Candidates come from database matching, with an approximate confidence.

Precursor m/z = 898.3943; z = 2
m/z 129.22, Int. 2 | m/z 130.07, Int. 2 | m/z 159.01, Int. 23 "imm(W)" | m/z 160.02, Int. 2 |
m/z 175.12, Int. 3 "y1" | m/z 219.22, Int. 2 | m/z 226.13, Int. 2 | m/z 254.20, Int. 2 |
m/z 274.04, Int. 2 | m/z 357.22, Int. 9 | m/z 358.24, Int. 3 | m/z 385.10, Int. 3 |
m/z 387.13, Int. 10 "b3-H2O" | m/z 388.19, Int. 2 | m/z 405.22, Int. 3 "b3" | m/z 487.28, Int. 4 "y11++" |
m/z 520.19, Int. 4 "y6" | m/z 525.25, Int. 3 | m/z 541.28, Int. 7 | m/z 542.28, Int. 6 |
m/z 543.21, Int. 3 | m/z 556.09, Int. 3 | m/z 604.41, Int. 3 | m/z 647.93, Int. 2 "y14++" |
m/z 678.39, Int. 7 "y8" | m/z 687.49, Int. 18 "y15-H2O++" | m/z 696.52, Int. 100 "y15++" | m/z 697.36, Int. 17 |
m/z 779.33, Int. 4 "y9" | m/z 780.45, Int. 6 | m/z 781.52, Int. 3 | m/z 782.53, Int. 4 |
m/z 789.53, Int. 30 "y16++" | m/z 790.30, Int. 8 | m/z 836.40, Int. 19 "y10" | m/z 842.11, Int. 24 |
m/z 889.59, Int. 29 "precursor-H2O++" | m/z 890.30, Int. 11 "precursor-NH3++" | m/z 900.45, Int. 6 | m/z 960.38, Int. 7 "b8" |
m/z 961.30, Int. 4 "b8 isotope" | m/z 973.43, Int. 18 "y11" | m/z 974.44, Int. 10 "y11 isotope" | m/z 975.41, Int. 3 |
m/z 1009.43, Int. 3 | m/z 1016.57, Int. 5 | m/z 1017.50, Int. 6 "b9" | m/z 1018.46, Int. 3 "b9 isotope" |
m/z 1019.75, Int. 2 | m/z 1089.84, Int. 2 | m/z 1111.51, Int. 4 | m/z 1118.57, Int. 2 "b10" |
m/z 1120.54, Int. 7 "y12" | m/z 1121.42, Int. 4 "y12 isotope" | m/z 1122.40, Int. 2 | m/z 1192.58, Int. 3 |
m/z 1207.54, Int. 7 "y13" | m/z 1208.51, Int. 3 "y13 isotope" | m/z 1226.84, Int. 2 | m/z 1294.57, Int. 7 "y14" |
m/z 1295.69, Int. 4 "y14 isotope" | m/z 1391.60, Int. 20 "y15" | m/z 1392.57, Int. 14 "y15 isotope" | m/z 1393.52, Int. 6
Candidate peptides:
- MSWPSSFHGTGTGGGSSR (99%)
Modified residues: none
Chemical formula: C75H110N24O26S
Error: -0.2 ppm
Explained intensity: 72%
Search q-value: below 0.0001
From protein: 3',5'-cyclic-AMP phosphodiesterase 4A (Pde4a, O89084)
Precursor neutral mass: 1794.774 Da

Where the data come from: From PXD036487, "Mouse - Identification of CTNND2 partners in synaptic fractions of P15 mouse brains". Species sampled: Mus musculus. The study seeks binding partners of the synaptic protein CTNND2 (delta-catenin) in developing synapses. Synaptic membrane fractions from postnatal day 15 mouse brains were immunoprecipitated with an anti-CTNND2 antibody or control rabbit IgG, and the bound proteins were identified by LC-MS/MS. Digestion of the proteins employed trypsin. The mass spectrometer used was Orbitrap Fusion, with HCD as the fragmentation method. Fragment m/z values are accurate only to about 0.5.